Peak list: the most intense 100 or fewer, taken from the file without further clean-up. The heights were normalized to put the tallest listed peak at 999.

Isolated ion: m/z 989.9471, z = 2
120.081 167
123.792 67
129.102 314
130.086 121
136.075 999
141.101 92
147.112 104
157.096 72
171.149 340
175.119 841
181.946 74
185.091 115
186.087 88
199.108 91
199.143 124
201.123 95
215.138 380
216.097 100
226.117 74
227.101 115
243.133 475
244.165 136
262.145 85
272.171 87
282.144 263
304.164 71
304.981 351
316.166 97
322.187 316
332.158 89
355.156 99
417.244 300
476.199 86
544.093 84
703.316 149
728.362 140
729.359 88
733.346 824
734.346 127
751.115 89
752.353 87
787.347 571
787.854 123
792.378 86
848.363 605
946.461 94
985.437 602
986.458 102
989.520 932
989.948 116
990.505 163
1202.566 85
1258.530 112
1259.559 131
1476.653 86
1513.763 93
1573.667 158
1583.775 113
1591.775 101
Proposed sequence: ELYPAFC[Carbamidomethyl]IHN[Deamidated]GGSDLER
Assignment confidence: firm
Modifications: carbamidomethylation on C7 and deamidation on N10; Precursor mass error: -4.8 ppm; Intensity explained: 53%; Backbone bonds with an ion: 11 of 16; From protein: Ubiquitin-protein ligase E3C (Ube3c, Q80U95); Residues: 1028-1044; Neutral mass: 1977.880 Da; Order not shown by the fragments: E1-L2, C7-I8, G11-D14
Peaks accounted for: y1 = 175.119; y2 = 304.164; y3 = 417.244; y7 = 733.346; y8 = 848.363; y9 = 985.437; y11 = 1258.530; y12^2 = 703.316; y13 = 1476.653; y14^2 = 787.347; b2 = 243.133; a2 = 215.138; prec^2 = 989.948; internal-PAF = 316.166; internal-YPA = 332.158; immonium F = 120.081; immonium Y = 136.075; y7 isotope = 734.346; y14^2 isotope = 787.854

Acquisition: The sample was prepared from Mus musculus. Sample conditions: material: male germ cells; fraction: fraction 1. Proteins were subjected to digestion with trypsin. The instrument was Q Exactive HF, and the fragmentation method was HCD.